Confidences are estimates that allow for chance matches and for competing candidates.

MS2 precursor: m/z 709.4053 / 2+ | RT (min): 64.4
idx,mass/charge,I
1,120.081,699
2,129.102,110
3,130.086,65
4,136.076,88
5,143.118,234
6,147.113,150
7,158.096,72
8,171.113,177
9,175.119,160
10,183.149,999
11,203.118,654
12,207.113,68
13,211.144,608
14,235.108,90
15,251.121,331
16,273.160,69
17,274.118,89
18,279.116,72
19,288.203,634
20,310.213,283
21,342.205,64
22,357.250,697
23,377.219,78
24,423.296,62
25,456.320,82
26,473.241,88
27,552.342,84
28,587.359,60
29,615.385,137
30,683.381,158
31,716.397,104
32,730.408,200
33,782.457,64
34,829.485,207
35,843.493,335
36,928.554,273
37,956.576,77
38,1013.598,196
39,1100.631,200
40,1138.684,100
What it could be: {"VAFSGILDIVDIR": "secure"}
Formula: C65H108N16O19 | Theoretical neutral mass: 1416.7977 Da | Matched intensity: 35% | Bond coverage: 9 of 12 | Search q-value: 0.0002 | Protein's organism: Mus musculus | Neutral mass: 1416.796 Da | Order not fixed by the main ion series: V1-A2, I9-D11
Assigned peaks:
m/z 120.081: F immonium
m/z 143.118: a2
m/z 171.113: b2
m/z 175.119: y1
m/z 288.203: y2
m/z 342.205: int ILD
m/z 615.385: y5
m/z 730.408: y6
m/z 843.493: y7
m/z 956.576: y8
m/z 1013.598: y9
m/z 1100.631: y10

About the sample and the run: The biological material was derived from Mus musculus. The sample: material: kidney mitochondrial membranes; genotype: wild type; health: healthy; time: age 4-5 weeks. For digestion, trypsin was used. Acquisition details: instrument Q Exactive HF, fragmentation HCD.